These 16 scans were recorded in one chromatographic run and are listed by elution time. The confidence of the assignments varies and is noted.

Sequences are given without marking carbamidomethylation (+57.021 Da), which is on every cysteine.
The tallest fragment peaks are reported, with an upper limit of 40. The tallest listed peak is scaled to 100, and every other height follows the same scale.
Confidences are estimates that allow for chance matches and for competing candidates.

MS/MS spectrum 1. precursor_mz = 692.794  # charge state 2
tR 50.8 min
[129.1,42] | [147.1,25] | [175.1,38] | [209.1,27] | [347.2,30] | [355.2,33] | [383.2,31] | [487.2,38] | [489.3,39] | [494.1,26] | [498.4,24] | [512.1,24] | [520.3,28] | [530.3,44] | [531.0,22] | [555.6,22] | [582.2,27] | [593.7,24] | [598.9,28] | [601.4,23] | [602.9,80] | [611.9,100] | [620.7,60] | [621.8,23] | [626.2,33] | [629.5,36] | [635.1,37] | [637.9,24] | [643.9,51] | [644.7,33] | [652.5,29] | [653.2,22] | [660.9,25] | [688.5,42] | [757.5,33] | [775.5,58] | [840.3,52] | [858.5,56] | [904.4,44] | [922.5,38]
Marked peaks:
  175.1 y1+ +R
  487.2 y4+ +AIQ
  601.4 y5+ +N
  688.5 y6+ +S
  775.5 y7+ +S
  922.5 y8+ +M[+15.9949]
  530.3 y9++ +H
  512.1 b5-H3PO4+
  582.2 a5+
  643.9 prec-H3PO4++
Putative IDs:
* S[+79.9663]SAHM[+15.9949]SSNAIQR, probability 0.50
* SS[+79.9663]AHM[+15.9949]SSNAIQR, probability 0.40
* SSAHM[+15.9949]S[+79.9663]SNAIQR, probability 0.05
The doubt is over which residue is modified.
Observed mass: 1383.573 Da

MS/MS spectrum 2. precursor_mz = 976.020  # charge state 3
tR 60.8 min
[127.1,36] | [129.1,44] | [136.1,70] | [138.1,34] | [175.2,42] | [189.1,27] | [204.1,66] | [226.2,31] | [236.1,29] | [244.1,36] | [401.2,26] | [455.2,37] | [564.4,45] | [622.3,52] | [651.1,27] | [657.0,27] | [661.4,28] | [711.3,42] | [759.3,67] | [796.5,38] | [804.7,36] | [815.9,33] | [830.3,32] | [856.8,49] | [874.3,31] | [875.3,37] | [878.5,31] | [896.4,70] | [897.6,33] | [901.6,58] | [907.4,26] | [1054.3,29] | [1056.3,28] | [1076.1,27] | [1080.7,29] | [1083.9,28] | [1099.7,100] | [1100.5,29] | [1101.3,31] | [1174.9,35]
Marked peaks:
  175.2 y1+ +R
  226.2 y3++ +FE
  622.3 y5+ +GN
  759.3 y6+ +H
  874.3 y7+ +D
  875.3 y22+++
  189.1 b2+ +GM
  907.4 y23-H2O+++
Putative IDs:
* GMNQSENDDDENNDEDDDDHGNFER, probability 0.90
Elemental formula: C110H156N36O57S
Calculated monoisotopic mass: 2925.0136 Da
Share of listed intensity explained: 20%
Observed mass: 2925.038 Da
Order not shown by the fragments: G1-M2, Q4-D18, G21-N22, F23-E24

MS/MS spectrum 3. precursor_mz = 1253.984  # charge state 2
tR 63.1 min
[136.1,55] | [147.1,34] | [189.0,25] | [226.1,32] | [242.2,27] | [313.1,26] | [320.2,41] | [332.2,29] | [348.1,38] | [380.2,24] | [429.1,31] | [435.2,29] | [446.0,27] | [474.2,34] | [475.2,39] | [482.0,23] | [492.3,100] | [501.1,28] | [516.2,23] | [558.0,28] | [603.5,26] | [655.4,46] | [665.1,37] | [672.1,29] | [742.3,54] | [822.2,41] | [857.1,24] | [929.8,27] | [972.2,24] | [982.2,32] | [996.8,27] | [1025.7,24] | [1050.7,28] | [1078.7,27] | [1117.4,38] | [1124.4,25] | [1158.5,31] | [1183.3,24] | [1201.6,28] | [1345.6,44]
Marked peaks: none
Putative IDs: none found
Observed mass: 2505.953 Da

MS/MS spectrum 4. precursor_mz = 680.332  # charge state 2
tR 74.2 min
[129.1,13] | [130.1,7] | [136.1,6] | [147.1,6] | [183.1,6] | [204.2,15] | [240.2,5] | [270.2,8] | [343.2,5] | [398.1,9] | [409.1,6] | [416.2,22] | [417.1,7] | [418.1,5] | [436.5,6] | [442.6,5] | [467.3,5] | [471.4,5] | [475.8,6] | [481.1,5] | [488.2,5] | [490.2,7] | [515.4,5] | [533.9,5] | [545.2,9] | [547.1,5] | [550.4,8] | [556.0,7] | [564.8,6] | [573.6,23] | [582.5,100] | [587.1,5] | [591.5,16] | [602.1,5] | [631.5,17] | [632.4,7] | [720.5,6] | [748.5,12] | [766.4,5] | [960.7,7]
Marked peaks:
  147.1 y1+ +K
  204.2 y2+ +G
  416.2 y4+ +PD
  515.4 y5+ +V
  270.2 b2+ +RL
  467.3 b4-H3PO4+
  129.1 a1+ or y1-H2O+
  398.1 y7++ or y4-H2O+
  631.5 prec-H3PO4++
  417.1 y4+ M+1
Putative IDs:
* RLS[+79.9663]KIS[+79.9663]VPDGK, probability 0.90
Elemental formula: C52H96N16O22P2
Calculated monoisotopic mass: 1358.6360 Da
Share of listed intensity explained: 26%
Observed mass: 1358.649 Da
Order not shown by the fragments: R1-L2, S3-S6, P8-D9

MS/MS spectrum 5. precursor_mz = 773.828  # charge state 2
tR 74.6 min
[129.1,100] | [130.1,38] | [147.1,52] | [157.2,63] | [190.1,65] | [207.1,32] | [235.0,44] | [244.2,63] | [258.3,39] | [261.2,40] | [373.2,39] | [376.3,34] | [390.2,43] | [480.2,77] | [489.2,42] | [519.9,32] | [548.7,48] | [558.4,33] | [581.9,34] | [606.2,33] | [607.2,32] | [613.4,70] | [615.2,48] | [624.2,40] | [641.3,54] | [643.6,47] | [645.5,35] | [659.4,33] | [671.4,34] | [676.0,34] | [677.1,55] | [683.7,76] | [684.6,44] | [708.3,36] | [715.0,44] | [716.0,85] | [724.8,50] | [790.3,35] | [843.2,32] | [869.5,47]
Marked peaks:
  147.1 y1+ +K
  390.2 y3+ +NE
  489.2 y4+ +V
  190.1 b1+ +[+42.0106]-M[+15.9949]
  677.1 b5+
  790.3 b6+ +I
  129.1 y1-H2O+
  659.4 y6-H3PO4+
  724.8 prec-H3PO4++
Putative IDs:
* [+42.0106]-M[+15.9949]EDKDITS[+79.9663]VNEK, probability 0.55
* [+42.0106]-M[+15.9949]EDKDIT[+79.9663]SVNEK, probability 0.40
The doubt is over which residue is modified.
Observed mass: 1545.641 Da

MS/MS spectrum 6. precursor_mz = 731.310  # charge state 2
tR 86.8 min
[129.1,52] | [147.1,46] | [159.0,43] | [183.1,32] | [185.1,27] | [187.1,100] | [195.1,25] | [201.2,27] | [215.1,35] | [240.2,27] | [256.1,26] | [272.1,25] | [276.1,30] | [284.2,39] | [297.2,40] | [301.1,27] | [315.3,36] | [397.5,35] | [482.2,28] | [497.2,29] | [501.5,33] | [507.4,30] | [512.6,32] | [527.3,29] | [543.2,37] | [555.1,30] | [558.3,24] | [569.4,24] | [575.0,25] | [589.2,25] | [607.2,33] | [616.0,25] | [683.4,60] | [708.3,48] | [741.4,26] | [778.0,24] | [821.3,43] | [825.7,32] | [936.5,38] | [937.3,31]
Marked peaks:
  147.1 y1+ +K
  276.1 y2+ +E
  607.2 y5+ +SDE
  708.3 y6+ +T
  821.3 y7+ +L
  936.5 y8+ +D
  159.0 b2+ +SA
  129.1 y1-H2O+
  589.2 y5-H2O+
  543.2 b6-H3PO4+
Putative IDs:
* SAS[+79.9663]SLDLTSDEEK, probability 0.50
* SASS[+79.9663]LDLTSDEEK, probability 0.40
* S[+79.9663]ASSLDLTSDEEK, probability 0.10
The doubt is over which residue is modified.
Observed mass: 1460.605 Da

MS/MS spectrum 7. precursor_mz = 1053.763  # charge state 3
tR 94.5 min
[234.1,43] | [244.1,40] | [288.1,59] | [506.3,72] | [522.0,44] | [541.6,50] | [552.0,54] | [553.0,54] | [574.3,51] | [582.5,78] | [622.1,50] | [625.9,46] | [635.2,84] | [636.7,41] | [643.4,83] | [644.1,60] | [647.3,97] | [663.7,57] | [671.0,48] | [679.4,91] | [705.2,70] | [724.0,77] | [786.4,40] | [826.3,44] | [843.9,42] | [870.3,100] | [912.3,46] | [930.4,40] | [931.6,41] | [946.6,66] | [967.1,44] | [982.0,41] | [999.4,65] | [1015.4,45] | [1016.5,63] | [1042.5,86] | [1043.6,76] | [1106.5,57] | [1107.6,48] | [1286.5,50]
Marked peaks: none
Putative IDs: unidentified
Observed mass: 3158.267 Da

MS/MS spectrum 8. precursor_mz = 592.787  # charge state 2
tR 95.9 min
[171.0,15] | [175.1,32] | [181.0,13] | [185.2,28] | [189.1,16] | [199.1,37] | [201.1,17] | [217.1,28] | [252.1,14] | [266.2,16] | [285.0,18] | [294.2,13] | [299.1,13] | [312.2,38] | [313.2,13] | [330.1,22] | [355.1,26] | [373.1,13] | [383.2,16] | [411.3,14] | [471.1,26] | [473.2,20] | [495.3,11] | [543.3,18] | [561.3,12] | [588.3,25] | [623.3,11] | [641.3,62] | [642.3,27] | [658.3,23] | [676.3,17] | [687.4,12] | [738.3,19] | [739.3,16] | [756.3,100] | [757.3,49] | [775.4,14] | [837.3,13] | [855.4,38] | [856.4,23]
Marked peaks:
  175.1 y1+ +R
  641.3 y5+
  756.3 y6+ +D
  623.3 y5-H2O+
  658.3 y6-H3PO4+
  738.3 y6-H2O+
  411.3 b4-H2O+
  185.2 a2+
  543.3 y5-H3PO4+ or y9++
  642.3 y5+ M+1
  757.3 y6+ M+1
Putative IDs:
* VLDTDSS[+79.9663]VLR, probability 0.50
* VLDTDS[+79.9663]SVLR, probability 0.10
The doubt is over which residue is modified.
Observed mass: 1183.559 Da

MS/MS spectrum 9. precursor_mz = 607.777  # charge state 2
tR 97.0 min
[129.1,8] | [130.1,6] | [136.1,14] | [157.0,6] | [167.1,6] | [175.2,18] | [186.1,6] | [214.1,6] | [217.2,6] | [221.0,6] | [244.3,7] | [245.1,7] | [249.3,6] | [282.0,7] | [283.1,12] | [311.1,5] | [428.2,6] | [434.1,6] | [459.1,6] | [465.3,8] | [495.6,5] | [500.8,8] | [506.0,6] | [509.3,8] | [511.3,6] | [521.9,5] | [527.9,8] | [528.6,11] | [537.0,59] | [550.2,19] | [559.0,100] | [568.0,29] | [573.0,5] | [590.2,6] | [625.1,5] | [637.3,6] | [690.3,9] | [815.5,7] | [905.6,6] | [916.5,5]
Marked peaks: none
Putative IDs: unknown
Observed mass: 1213.539 Da

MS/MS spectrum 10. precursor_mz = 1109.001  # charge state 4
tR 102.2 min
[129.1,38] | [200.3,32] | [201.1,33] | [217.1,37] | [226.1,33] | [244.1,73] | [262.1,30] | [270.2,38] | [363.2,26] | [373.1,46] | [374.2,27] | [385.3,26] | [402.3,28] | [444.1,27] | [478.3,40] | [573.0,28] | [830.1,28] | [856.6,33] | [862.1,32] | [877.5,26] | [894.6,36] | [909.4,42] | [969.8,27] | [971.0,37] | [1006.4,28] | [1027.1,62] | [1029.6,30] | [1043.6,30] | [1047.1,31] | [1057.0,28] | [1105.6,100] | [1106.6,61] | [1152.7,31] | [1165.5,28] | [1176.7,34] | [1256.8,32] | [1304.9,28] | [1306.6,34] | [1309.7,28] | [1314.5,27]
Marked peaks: none
Putative IDs: none found
Observed mass: 4431.975 Da

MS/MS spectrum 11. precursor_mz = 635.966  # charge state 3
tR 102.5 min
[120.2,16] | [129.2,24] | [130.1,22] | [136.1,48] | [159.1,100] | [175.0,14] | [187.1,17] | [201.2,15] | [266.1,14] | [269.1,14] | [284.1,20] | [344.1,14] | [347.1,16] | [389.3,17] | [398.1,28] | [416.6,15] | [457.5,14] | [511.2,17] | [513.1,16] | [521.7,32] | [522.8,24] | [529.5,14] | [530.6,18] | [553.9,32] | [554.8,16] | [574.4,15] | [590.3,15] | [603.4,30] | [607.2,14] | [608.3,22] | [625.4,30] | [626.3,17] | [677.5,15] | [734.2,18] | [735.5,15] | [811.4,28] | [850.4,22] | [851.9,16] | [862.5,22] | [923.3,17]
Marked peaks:
  284.1 y2+ +HK
  398.1 y3+ +N
  511.2 y4+ +L
  625.4 y5+ +N
  811.4 y6+ +W
  129.2 y1-H2O+
  850.4 b8-H3PO4+
  608.3 b6-H3PO4+ or y5-NH3+
  603.4 prec-H3PO4+++
  159.1 imm W
Putative IDs:
* NS[+79.9663]ISHSIEFWNLNHK, probability 0.40
* NSIS[+79.9663]HSIEFWNLNHK, probability 0.35
* NSISHS[+79.9663]IEFWNLNHK, probability 0.20
The doubt is over which residue is modified.
Observed mass: 1904.876 Da

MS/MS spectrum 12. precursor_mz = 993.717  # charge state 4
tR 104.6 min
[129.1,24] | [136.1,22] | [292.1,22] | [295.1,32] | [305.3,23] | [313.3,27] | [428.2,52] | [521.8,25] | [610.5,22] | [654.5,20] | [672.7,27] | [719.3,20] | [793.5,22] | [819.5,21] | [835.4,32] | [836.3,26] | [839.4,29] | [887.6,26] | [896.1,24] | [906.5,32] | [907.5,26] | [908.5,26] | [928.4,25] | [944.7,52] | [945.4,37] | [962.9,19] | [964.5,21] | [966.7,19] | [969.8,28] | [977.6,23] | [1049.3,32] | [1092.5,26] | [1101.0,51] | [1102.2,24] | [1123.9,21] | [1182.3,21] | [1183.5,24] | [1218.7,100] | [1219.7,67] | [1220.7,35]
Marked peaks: none
Putative IDs: unassigned
Observed mass: 3970.839 Da

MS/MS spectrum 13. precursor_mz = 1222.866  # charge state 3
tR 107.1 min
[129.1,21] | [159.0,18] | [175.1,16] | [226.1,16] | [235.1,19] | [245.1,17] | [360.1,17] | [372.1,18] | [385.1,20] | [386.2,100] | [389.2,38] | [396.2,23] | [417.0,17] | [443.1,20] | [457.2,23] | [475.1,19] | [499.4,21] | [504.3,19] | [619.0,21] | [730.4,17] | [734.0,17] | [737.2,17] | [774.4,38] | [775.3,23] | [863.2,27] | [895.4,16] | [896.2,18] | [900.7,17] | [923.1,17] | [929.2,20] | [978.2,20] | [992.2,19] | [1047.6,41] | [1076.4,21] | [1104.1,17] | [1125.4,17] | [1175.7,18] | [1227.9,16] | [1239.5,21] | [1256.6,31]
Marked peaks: none
Putative IDs: no peptide assigned
Observed mass: 3665.576 Da

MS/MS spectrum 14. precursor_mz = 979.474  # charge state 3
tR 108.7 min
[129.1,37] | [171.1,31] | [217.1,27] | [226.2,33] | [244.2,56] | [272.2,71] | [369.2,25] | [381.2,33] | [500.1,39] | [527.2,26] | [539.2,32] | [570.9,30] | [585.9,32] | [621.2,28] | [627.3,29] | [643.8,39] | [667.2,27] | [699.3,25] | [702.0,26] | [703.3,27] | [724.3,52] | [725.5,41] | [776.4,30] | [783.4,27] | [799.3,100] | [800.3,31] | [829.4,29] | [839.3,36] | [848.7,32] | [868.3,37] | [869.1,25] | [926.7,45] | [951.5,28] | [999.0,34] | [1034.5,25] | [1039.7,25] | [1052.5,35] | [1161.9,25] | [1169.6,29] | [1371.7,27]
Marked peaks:
  244.2 y2+ +PK
  381.2 y3+ +H
  799.3 y7+
  724.3 b7+
  951.5 b9+ +LN
  1052.5 b10+ +T
  1161.9 b22++
  129.1 y1-H2O+
  226.2 y2-H2O+
  1169.6 y11-H3PO4+
  1034.5 b10-H2O+
  800.3 y7+ M+1
Putative IDs:
* IPSSPNQLNTLSDTSNSTLS[+79.9663]PSSFHPK, probability 0.75
Observed mass: 2935.400 Da

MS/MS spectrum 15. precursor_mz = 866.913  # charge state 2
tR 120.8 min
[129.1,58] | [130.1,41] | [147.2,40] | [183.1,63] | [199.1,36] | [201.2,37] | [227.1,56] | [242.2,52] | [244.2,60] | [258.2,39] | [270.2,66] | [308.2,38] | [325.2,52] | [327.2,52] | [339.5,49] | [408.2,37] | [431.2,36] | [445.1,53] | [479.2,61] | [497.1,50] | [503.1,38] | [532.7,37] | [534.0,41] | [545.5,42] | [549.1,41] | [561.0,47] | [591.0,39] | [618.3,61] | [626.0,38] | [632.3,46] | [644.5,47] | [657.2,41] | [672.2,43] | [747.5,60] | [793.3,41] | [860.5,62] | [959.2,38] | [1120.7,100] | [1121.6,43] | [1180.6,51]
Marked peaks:
  147.2 y1+ +K
  618.3 y5+
  747.5 y6+ +E
  860.5 y7+ +L
  1120.7 y9+ +PY
  561.0 y9++
  129.1 y1-H2O+
  270.2 b3-H2O+
  1121.6 y9+ M+1
Putative IDs:
* STVS[+79.9663]SAPYLEELTQK, probability 0.25
* S[+79.9663]TVSSAPYLEELTQK, probability 0.25
* ST[+79.9663]VSSAPYLEELTQK, probability 0.15
* STVSS[+79.9663]APYLEELTQK, probability 0.10
The doubt is over which residue is modified.
Observed mass: 1731.811 Da

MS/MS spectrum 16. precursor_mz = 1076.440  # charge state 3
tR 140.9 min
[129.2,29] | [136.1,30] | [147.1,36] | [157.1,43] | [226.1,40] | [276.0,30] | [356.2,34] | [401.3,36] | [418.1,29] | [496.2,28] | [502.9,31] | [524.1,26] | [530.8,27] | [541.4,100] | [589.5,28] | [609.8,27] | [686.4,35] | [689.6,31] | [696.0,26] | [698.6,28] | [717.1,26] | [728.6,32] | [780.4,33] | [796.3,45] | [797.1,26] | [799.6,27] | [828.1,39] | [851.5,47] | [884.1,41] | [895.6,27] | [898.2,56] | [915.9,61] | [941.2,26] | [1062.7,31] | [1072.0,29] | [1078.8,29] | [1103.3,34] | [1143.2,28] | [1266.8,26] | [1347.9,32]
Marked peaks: none
Putative IDs: unassigned
Observed mass: 3226.298 Da

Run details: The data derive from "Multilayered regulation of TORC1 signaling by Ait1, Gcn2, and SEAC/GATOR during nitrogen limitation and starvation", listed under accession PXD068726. The sample analysed here came from Saccharomyces cerevisiae. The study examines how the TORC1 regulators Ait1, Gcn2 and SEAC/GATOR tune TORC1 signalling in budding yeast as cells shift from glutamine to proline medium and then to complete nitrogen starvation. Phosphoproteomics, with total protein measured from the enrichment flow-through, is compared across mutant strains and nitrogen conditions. Protease: trypsin. For these measurements the instrument was Orbitrap Fusion Lumos. The fragment scans are low resolution (about ±0.5 m/z).